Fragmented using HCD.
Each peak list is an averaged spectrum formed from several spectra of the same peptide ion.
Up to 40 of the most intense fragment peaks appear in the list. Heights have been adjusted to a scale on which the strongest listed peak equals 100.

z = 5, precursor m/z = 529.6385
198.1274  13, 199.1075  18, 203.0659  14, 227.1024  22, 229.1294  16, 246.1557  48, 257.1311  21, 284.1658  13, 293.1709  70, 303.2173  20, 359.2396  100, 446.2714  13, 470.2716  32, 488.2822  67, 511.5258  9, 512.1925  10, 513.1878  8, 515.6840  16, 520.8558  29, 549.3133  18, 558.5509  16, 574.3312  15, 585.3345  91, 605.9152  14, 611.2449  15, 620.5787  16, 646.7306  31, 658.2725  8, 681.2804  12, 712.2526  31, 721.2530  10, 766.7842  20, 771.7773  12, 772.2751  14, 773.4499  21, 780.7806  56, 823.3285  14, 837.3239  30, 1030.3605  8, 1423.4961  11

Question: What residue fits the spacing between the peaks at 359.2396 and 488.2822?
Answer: Gap: 129.0426 | Match: glutamate (E) | Residue mass: 129.0426

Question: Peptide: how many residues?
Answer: The peptide has 22 residues.

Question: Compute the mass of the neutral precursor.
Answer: (m/z − 1.00728) × 5 = 2643.156 Da.

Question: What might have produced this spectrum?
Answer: SDEDHHHGDFN(deam)MHLWLSPEIAR 0.99

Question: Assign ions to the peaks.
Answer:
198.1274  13 [none], 199.1075  18 [int PE-CO], 203.0659  14 [b2], 227.1024  22 [int PE], 229.1294  16 [y2-NH3], 246.1557  48 [y2], 257.1311  21 [none], 284.1658  13 [y5-H2O++], 293.1709  70 [y5++], 303.2173  20 [none], 359.2396  100 [y3], 446.2714  13 [none], 470.2716  32 [y4-H2O], 488.2822  67 [y4], 511.5258  9 [none], 512.1925  10 [none], 513.1878  8 [none], 515.6840  16 [b9++], 520.8558  29 [b13+++], 549.3133  18 [none], 558.5509  16 [b14+++], 574.3312  15 [none], 585.3345  91 [y5], 605.9152  14 [none], 611.2449  15 [none], 620.5787  16 [b15+++], 646.7306  31 [b11++], 658.2725  8 [b16+++], 681.2804  12 [none], 712.2526  31 [b12++], 721.2530  10 [b6], 766.7842  20 [none], 771.7773  12 [b13-H2O++], 772.2751  14 [b13-NH3++], 773.4499  21 [none], 780.7806  56 [b13++], 823.3285  14 [none], 837.3239  30 [b14++], 1030.3605  8 [b9], 1423.4961  11 [b12]

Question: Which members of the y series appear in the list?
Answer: y2, y3, y4 and y5.

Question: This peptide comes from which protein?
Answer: High-affinity zinc uptake system protein ZnuA (znuA, P39172), residues 131 to 152.

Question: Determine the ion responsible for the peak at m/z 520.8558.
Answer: m/z 520.8558 is due to b13+++, that is, the first 13 residues (SDEDHHHGDFNMH), charge 3+.